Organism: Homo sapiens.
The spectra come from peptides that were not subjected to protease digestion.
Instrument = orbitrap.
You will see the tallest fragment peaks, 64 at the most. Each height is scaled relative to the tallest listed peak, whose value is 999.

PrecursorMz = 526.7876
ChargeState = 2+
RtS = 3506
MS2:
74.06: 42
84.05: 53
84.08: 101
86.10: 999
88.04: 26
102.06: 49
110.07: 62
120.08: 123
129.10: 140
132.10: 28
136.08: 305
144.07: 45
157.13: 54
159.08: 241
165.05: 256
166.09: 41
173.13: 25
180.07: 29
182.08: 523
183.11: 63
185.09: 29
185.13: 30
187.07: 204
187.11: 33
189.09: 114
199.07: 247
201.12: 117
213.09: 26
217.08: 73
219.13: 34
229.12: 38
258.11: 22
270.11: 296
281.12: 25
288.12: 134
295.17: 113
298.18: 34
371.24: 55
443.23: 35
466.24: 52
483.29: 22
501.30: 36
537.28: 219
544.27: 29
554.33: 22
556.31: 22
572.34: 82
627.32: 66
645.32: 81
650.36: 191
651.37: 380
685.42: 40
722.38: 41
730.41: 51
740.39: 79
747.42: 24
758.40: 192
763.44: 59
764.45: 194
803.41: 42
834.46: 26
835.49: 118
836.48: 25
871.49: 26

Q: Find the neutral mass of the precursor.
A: The m/z less the proton mass (1.00728), all multiplied by 2, is 1051.561 Da.

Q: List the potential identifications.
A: DAAGKTTILY 0.99

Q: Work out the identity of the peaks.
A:
- 182.08: y1
- 295.17: y2
- 187.07: b2
- 258.11: b3
- 443.23: b5
- 544.27: b6
- 645.32: b7
- 758.40: b8
- 871.49: b9
- 627.32: b7-18
- 740.39: b8-18
- 88.04: a1
- 159.08: a2
- 730.41: a8
- 74.06: imm T
- 84.08: imm K-17
- 86.10: imm L/I
- 136.08: imm Y

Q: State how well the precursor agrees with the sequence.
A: Calculated m/z 526.7848 implies an error of +5.4 ppm.

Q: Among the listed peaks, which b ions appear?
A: b2, b3, b5, b6, b7, b8 and b9.

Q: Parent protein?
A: ADP-ribosylation factor 1 (ARF1, P84077), residues 26 to 35 (shared; other genes: 4).

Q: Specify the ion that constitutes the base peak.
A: The peak at m/z 86.10 belongs to imm L/I, i.e. the immonium ion of leucine or isoleucine.